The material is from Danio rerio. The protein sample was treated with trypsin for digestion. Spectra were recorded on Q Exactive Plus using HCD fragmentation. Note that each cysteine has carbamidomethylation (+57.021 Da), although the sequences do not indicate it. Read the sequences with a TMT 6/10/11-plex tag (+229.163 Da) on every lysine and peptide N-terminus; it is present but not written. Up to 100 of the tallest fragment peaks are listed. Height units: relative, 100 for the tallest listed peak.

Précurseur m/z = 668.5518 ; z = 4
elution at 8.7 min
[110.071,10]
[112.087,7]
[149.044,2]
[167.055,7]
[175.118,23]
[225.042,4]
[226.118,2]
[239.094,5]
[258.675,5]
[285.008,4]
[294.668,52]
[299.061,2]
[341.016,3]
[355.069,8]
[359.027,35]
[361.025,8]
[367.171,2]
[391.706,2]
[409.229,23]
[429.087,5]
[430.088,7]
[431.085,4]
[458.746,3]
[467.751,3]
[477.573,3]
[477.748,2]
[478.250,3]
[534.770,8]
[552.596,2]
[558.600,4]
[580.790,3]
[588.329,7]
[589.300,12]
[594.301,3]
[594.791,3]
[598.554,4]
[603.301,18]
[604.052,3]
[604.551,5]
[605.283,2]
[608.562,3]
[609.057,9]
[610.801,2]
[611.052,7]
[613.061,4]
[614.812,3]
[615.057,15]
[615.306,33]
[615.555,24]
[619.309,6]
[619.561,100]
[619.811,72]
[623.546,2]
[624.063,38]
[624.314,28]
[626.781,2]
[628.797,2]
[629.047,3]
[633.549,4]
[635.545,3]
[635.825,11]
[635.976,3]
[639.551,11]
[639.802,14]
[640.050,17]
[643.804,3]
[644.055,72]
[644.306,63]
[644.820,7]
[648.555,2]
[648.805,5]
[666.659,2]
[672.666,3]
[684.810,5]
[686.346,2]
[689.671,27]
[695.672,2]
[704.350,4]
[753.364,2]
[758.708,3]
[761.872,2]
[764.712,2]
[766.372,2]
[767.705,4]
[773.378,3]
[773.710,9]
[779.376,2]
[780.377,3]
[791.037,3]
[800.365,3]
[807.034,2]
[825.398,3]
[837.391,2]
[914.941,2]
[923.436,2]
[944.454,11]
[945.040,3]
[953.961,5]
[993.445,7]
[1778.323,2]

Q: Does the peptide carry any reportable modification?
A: Yes, it carries phosphorylation on S14 and phosphorylation on S16.

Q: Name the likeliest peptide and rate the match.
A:
  RSDHTQNHPQENVS[Phospho]RS[Phospho]PHR (secure)

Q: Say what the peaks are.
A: 175.118 -> y1, 409.229 -> y3, 588.329 -> b3, 294.668 -> b3^2, 477.748 -> b6^2, 534.770 -> b7^2, 603.301 -> b8^2, 477.573 -> b10^3, 780.377 -> b11^2, 837.391 -> b12^2, 558.600 -> b12^3, 478.250 -> y4-H3PO4, 684.810 -> y11-H3PO4^2, 993.445 -> y16-H3PO4^2, 594.301 -> b8-H2O^2, 594.791 -> b8-NH3^2, 644.055 -> precursor-H3PO4^4, 367.171 -> int(HTQ), 110.071 -> imm. H, 112.087 -> imm. R-NH3, 644.306 -> precursor-H3PO4^4 M+1

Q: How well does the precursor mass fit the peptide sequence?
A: Calculated m/z: 668.5514; error: +0.6 ppm.

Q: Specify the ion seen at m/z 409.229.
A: Peak m/z 409.229 -> y3: the last 3 residues (PHR), charge 1+.